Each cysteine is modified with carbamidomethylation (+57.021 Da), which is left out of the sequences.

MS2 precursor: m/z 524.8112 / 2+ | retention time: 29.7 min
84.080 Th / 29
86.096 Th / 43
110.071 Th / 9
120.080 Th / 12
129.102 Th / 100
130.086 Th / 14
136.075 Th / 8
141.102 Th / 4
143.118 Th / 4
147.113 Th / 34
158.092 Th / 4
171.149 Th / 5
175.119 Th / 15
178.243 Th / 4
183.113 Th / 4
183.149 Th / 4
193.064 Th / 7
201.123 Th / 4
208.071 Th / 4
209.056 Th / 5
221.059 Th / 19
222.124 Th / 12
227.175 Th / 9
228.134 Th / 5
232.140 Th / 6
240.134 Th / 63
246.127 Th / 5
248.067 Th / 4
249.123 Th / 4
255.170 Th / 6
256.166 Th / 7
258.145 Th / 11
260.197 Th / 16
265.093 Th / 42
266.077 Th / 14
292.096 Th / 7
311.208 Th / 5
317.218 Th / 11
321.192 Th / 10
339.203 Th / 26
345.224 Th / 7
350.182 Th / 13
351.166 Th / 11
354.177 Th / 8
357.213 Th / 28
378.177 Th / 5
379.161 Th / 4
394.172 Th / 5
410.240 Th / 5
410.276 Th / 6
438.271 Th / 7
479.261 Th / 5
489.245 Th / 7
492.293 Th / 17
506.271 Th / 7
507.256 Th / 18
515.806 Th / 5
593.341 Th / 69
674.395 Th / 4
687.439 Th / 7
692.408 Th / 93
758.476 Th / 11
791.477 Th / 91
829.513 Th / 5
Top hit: EKVVTFLGR
Assignment confidence: 99%
Modifications: none | Formula: C48H81N13O13 | Precursor mass error: +0.2 ppm | Precursor neutral mass: 1047.608 Da | Residues whose order the peaks leave open: E1-K2
Marked peaks:
- 84.080: K-NH3 immonium
- 86.096: L/I immonium
- 120.080: F immonium
- 158.092: y1-NH3
- 175.119: y1
- 183.113: int VT-H2O
- 201.123: int VT
- 232.140: y2
- 240.134: b2-H2O
- 249.123: int TF
- 258.145: b2
- 339.203: b3-H2O
- 345.224: y3
- 357.213: b3
- 438.271: b4-H2O
- 492.293: y4
- 515.806: precursor-H2O(2+)
- 593.341: y5
- 674.395: y6-H2O
- 692.408: y6
- 791.477: y7

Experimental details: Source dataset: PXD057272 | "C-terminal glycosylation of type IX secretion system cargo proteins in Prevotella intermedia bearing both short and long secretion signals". The sample under study is from Prevotella intermedia ATCC 25611 = DSM 20706. Sample details: strain: ATCC 25611; medium: brain-heart infusion and tryptic soy broth with hemin, vitamin K and cysteine; time: 24 h growth. Proteins were digested with trypsin. Acquired on Orbitrap Fusion Lumos.